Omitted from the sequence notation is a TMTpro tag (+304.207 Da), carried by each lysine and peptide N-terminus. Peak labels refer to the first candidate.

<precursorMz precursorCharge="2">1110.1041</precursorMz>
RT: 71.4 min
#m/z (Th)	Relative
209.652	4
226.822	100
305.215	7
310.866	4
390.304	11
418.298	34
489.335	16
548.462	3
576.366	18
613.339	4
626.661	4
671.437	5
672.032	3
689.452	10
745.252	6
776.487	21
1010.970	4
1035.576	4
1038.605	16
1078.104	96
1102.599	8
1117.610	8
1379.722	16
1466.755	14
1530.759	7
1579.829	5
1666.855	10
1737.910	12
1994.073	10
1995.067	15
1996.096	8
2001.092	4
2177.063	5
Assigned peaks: 1078.104 (precursor-CH4SO 2+); 418.298 (b1); 776.487 (b5); 576.366 (b3); 489.335 (b2); 1038.605 (y9-CH4SO); 1379.722 (y12-CH4SO); 1466.755 (y13-CH4SO); 1737.910 (y16-CH4SO); 390.304 (a1); 689.452 (b4); 1102.599 (y9); 1117.610 (b8); 305.215 (cleaved tag); 1530.759 (y13); 671.437 (b4-H2O); 613.339 (y5-CH4SO)
Putative peptide: IASLSPEDQVVVM[Oxidation]QNLR
Conf.: fairly high, 90%
Precursor mass error: -0.7 ppm
Explained intensity: 62%
Bonds covered: 6 of 16
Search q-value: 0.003
Organism: Bdellovibrio bacteriovorus

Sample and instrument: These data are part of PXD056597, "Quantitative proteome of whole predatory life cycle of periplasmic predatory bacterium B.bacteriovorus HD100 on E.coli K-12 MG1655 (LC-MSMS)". Organism of origin: Bdellovibrio bacteriovorus HD100. Recorded for this sample: strain: HD100 and K-12 MG1655; material: cell pellet; genotype: wild type; medium: Ca/HEPES buffer. Proteolytic enzyme: trypsin. Analysis was carried out on Orbitrap Fusion Lumos.